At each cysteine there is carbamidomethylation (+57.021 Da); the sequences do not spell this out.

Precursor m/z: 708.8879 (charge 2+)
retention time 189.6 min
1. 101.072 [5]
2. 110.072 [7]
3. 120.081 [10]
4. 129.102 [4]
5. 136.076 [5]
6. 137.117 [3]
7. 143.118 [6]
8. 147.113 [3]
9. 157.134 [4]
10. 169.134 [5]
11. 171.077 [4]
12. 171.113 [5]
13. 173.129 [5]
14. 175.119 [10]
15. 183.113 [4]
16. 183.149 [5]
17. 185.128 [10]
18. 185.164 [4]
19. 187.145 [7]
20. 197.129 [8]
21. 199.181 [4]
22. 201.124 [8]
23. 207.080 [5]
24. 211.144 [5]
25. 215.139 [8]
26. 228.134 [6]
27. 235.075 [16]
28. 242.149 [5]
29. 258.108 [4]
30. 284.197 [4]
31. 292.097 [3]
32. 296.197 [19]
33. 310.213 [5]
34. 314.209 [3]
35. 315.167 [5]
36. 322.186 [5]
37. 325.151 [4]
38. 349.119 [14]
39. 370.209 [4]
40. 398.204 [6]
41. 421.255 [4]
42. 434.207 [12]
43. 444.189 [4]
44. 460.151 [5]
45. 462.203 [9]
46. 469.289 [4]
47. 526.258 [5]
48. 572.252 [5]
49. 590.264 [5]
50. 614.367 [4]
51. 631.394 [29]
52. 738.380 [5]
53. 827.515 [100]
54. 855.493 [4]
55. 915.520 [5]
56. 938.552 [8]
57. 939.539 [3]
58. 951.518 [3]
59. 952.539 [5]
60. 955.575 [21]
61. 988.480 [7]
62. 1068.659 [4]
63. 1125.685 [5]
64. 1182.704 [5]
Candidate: M[+15.9949]SGGLQPVPIVFR
Confidence: 0.99
PTMs: oxidation on M1 | Elemental formula: C64H105N17O17S | Mass error: +1.2 ppm | Protein match: Pyruvate dehydrogenase E1 component subunit beta, mitochondrial (PDHB, P11177) | Protein's organism: Homo sapiens | Measured neutral mass: 1415.761 Da | Order taken from the database: M1-S2, P7-V8, P9-I10
Labelled peaks: 101.072 imm Q, 120.081 imm F, 143.118 int GL-CO, 169.134 int PV-CO, 171.077 b(2)-CH4SO, 171.113 int GL, 175.119 y(1), 183.149 int PI-CO, 197.129 int PV, 207.080 a(2), 211.144 int PI, 228.134 int GGL, 235.075 b(2), 242.149 int LQ, 292.097 b(3), 310.213 int VPI, 315.167 int SGGL, 322.186 y(2), 349.119 b(4), 398.204 b(5)-CH4SO, 421.255 y(3), 434.207 a(5), 444.189 b(5)-H2O, 462.203 b(5), 572.252 b(6)-H2O, 590.264 b(6), 614.367 y(5)-NH3, 631.394 y(5), 827.515 y(7), 938.552 y(8)-NH3, 955.575 y(8), 1068.659 y(9), 1125.685 y(10), 1182.704 y(11)

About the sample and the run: Taxon: Homo sapiens. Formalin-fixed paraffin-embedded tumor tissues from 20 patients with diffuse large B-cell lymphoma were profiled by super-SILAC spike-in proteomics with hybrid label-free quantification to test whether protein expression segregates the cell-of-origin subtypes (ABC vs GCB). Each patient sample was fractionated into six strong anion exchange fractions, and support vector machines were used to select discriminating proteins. The data were collected using HCD fragmentation.